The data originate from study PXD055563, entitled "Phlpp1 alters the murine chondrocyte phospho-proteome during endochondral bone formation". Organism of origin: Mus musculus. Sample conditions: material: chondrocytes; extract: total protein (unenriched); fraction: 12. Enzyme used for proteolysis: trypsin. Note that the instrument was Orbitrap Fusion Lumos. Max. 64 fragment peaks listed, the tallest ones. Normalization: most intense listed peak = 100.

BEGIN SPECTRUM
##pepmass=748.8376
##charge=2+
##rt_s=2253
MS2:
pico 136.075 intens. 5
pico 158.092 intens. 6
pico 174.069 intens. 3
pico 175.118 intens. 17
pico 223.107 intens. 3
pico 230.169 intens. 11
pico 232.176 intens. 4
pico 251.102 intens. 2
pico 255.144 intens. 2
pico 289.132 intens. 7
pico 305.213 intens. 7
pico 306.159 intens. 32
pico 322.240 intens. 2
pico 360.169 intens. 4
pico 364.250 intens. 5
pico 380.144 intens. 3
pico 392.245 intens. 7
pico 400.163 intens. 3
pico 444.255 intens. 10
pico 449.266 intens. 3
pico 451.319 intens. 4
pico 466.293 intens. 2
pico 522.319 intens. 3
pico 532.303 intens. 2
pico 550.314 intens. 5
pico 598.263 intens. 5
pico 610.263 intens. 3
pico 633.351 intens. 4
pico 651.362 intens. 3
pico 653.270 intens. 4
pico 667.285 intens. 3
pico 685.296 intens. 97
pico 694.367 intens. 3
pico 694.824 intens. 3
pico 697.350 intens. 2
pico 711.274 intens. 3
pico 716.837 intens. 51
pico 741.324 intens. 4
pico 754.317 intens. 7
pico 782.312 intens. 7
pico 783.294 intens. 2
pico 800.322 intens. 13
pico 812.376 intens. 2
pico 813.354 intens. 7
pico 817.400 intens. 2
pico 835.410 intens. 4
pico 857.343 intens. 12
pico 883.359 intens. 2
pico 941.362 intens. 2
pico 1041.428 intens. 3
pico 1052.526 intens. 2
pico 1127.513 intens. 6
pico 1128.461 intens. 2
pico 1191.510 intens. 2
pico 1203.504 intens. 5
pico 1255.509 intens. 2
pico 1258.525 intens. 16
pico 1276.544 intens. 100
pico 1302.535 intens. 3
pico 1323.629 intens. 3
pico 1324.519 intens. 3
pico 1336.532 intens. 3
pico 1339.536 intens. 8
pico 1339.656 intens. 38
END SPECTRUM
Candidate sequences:
1. [TMTpro]-SGTM[Oxidation]N[Deamidated]SYEMR 0.99
Bond coverage: 8 of 9 | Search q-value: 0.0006 | Organism: Mus musculus | Neutral mass: 1495.661 Da | Order not shown by the fragments: Y7-E8
Fragment assignments: 685.296 [y5]; 716.837 [precursor-CH4SO++]; 306.159 [y2]; 175.118 [y1]; 800.322 [y6]; 289.132 [y2-NH3]; 392.245 [b1]; 782.312 [y6-H2O]; 305.213 [tag ion]; 158.092 [y1-NH3]; 1127.513 [b8-CH4SO]; 136.075 [Y immonium]; 550.314 [b3]; 598.263 [y4]; 364.250 [a1]; 835.410 [b6-CH4SO]; 633.351 [b4-CH4SO]; 1041.428 [y9-CH4SO]; 667.285 [y5-H2O]; 449.266 [b2]; 522.319 [a3]; 380.144 [internal SYE]; 812.376 [b5]; 532.303 [b3-H2O]; 883.359 [y7-CH4SO]; 697.350 [b4]; 783.294 [y6-NH3]; 1191.510 [b8]